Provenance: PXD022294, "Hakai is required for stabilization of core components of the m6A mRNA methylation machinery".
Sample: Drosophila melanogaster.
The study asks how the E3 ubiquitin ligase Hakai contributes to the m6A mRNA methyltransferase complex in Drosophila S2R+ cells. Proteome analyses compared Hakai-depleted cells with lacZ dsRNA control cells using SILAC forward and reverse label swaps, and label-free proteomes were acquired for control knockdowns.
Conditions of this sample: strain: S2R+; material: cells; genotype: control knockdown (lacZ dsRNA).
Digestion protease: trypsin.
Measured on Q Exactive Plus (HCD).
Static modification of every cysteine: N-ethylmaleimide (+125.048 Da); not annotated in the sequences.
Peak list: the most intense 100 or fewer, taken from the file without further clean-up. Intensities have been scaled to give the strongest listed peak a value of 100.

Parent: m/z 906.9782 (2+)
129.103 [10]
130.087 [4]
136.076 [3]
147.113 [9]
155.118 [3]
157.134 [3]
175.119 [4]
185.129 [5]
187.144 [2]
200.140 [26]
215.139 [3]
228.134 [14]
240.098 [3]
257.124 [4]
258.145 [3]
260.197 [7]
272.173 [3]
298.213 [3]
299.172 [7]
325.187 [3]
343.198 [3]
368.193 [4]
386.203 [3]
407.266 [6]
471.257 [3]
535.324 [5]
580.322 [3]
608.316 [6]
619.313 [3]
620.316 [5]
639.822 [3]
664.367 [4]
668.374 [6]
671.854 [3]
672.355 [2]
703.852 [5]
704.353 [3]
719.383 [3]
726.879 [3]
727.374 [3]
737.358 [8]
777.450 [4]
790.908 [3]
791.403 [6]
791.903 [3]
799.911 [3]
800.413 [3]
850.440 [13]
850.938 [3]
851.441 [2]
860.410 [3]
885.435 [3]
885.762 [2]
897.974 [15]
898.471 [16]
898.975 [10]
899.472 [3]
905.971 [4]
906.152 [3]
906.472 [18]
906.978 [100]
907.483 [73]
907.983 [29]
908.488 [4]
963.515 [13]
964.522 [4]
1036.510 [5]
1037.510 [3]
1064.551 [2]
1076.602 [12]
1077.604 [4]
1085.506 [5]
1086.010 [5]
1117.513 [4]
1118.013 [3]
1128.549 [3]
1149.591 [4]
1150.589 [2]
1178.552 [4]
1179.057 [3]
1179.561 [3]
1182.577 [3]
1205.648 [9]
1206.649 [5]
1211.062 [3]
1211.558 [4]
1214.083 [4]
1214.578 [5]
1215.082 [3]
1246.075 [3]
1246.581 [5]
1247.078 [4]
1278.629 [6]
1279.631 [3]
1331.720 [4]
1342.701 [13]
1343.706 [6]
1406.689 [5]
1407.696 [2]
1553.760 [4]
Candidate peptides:
- LTQQHELGEIEQFLK: 99%
Precursor error: +0.0 ppm
Intensity explained: 70%
Bonds covered: 12 of 14
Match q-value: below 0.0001
Protein: Lysine-specific demethylase 5 (Kdm5, Q9VMJ7)
Protein's organism: Drosophila melanogaster
Precursor neutral mass: 1811.942 Da
Order not fixed by the main ion series: L1-T2, G8-E9
Assignments:
- y1-H2O, 129.103
- y1-NH3, 130.087
- y1, 147.113
- a2, 187.144
- b2, 215.139
- internal QQ, 257.124
- y2, 260.197
- b3-H2O, 325.187
- b3, 343.198
- y3, 407.266
- b4, 471.257
- y4, 535.324
- a5, 580.322
- b5, 608.316
- b11++, 639.822
- y5, 664.367
- y11++, 671.854
- y11++ isotope, 672.355
- b12++, 703.852
- b12++ isotope, 704.353
- y12-H2O++, 726.879
- y12-H2O++ isotope, 727.374
- b6, 737.358
- y6, 777.450
- y13-H2O++, 790.908
- y13-NH3++, 791.403
- y13-NH3++ isotope, 791.903
- y13++, 799.911
- y13++ isotope, 800.413
- b7, 850.440
- b7 isotope, 851.441
- p-H2O++, 897.974
- p-H2O++ isotope, 898.471
- p-H2O++ 2nd isotope, 898.975
- p-H2O++ 3rd isotope, 899.472
- p++, 906.978
- p++ isotope, 907.483
- p++ 2nd isotope, 907.983
- p++ 3rd isotope, 908.488
- y8, 963.515
- y8 isotope, 964.522
- b9, 1036.510
- b9 isotope, 1037.510
- y9, 1076.602
- y9 isotope, 1077.604
- b10, 1149.591
- b10 isotope, 1150.589
- y10, 1205.648
- y10 isotope, 1206.649
- b11, 1278.629
- b11 isotope, 1279.631
- y11, 1342.701
- y11 isotope, 1343.706
- b12, 1406.689
- b12 isotope, 1407.696
- b13, 1553.760